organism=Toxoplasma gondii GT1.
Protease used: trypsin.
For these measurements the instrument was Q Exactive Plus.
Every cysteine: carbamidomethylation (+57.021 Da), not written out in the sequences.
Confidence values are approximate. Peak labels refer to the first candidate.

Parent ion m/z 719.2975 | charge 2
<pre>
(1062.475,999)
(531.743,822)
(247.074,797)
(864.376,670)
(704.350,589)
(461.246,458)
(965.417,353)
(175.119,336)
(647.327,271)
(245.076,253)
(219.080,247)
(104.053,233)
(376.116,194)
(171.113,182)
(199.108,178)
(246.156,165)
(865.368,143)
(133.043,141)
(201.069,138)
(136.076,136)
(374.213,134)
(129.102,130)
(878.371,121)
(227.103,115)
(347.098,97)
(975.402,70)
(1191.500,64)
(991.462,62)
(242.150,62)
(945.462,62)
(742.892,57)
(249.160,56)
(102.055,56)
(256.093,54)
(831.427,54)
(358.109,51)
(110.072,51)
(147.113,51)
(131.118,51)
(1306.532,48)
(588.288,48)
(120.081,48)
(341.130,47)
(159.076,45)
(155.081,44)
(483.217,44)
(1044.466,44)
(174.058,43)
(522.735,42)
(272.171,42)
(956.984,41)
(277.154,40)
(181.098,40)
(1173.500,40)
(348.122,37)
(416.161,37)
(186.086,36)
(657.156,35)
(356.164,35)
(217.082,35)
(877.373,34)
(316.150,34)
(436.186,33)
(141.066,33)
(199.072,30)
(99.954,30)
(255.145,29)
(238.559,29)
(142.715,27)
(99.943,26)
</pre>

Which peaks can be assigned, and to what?
  102.055 E immonium
  104.053 M immonium
  133.043 C(cam) immonium
  171.113 PT-CO internal
  175.119 y1+
  181.098 PT-H2O internal
  199.108 PT internal
  217.082 DE-CO internal
  219.080 a2+
  227.103 EP internal
  245.076 DE internal
  246.156 y2+
  247.074 b2+
  348.122 a3+
  358.109 b3-H2O+
  374.213 y3+
  376.116 b3+
  416.161 PTCG internal
  461.246 y4+
  483.217 y8++
  522.735 y9-H2O++
  531.743 y9++
  647.327 y5+
  704.350 y6+
  864.376 y7+
  965.417 y8+
  1044.466 y9-H2O+
  1062.475 y9+
  1173.500 y10-H2O+
  1306.532 y11+

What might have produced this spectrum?
MDEPTCGWSQAR (99%)

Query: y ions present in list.
y1, y2, y3, y4, y5, y6, y7, y8, y9 and y11.

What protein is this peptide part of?
Putative elongation factor Tu (TGGT1_320570, S7UJX2), residues 297 to 308.

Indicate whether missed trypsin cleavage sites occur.
The peptide contains none.